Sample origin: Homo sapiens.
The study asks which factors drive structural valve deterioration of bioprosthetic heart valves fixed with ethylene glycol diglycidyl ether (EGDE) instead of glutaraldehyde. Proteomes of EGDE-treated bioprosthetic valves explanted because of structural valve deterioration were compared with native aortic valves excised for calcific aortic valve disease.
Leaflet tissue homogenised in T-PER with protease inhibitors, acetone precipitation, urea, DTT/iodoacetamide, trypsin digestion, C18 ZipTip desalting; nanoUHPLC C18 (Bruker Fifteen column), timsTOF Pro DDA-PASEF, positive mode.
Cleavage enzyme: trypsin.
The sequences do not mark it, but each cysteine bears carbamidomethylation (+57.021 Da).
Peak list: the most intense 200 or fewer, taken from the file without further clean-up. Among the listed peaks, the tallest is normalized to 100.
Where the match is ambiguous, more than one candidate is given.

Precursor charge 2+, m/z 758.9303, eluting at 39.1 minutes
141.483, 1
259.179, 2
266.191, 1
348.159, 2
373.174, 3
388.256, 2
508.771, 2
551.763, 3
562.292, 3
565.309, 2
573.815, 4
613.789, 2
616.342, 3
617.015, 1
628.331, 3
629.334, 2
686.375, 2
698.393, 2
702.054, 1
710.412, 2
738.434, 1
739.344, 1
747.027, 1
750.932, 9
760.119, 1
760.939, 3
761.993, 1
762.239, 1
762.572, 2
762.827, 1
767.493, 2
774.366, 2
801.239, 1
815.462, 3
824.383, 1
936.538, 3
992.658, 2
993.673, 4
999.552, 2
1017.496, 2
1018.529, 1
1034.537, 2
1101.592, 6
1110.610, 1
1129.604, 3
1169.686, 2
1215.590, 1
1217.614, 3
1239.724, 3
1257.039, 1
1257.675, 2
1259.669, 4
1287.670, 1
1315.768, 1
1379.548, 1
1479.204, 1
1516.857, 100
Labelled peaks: y3 +QLK at 388.256; y7 at 815.462; y10 +VVR at 1169.686; y12²⁺ +YS at 710.412; b3 +PYS at 348.159; b9²⁺ at 508.771; b10 +I at 1129.604; b10²⁺ at 565.309; b11 +Q at 1257.675; y11-NH3 at 1239.724; prec at 1516.857
First choice: PYSVVRGEQIQLK, probability 60%